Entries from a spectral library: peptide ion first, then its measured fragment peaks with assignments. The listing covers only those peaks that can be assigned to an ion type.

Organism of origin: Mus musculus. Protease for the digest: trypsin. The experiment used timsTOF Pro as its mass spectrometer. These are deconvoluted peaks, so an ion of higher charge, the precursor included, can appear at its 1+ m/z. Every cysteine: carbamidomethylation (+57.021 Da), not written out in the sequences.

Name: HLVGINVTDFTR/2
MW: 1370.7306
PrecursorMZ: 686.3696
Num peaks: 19
223.154 3 a2
251.147 16 b2
332.206 13 b3-H2O
350.216 4 b3
407.234 4 b4
423.234 7 y3
538.257 3 y4
634.365 3 b6
639.309 8 y5
733.438 4 b7
738.382 6 y6
835.401 3 y7-NH3
852.416 21 y7
949.508 3 b9
965.502 6 y8
1022.526 47 y9
1121.594 61 y10
1234.675 17 y11
1371.732 100 p
P(correct): 99%

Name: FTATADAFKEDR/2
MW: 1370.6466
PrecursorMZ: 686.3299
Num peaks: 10
288.118 32 int. TAD
290.140 38 y2
359.156 38 int. ATAD
530.257 60 y4-NH3
547.281 20 y4
694.358 81 y5
765.394 49 y6
880.409 100 y7
951.457 63 y8
1052.492 44 y9
P(correct): 99%

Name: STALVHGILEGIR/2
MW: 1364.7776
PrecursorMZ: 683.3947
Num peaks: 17
242.111 6 b3-H2O
260.124 3 b3
328.194 3 y3-NH3
345.212 9 a4
373.204 16 b4
497.291 4 y9^2
553.835 10 y10^2
581.342 6 a6
609.344 6 b6
700.438 5 y6
757.457 81 y7
877.474 3 y8-NH3
894.514 100 y8
993.589 23 y9
1106.661 5 y10
1177.702 10 y11
1365.781 85 p
P(correct): 99%